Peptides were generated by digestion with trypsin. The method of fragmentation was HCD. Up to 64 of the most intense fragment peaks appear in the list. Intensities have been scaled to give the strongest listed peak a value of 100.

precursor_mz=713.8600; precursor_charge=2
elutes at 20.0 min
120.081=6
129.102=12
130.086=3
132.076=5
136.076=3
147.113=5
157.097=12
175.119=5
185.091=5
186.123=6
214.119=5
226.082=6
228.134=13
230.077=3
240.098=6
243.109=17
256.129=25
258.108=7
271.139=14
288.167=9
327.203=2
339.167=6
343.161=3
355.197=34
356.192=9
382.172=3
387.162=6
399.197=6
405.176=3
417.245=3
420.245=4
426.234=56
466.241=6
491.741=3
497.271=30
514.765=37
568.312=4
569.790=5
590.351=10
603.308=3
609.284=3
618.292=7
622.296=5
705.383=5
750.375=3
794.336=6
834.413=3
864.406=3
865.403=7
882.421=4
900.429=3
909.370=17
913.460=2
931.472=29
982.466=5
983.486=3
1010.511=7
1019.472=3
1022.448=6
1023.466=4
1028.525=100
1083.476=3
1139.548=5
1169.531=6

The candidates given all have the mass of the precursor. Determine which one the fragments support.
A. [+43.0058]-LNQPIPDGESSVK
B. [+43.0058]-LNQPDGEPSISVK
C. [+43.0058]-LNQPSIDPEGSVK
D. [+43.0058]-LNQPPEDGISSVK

[+43.0058]-LNQPPEDGISSVK, candidate D.

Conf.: confident
Ions assigned: 1028.525: y10, 514.765: y10++, 931.472: y9, 243.109: int(NQ), 271.139: b2, 157.097: b1, 129.102: a1, 590.351: y6, 1010.511: y10-H2O, 466.241: y9++, 399.197: b3, 147.113: y1, 569.790: y11-H2O++, 1139.548: y11-NH3, 705.383: y7, 420.245: y4, 130.086: y1-NH3, 382.172: b3-NH3, 609.284: int(PPEDGI), 834.413: y8, 913.460: y9-H2O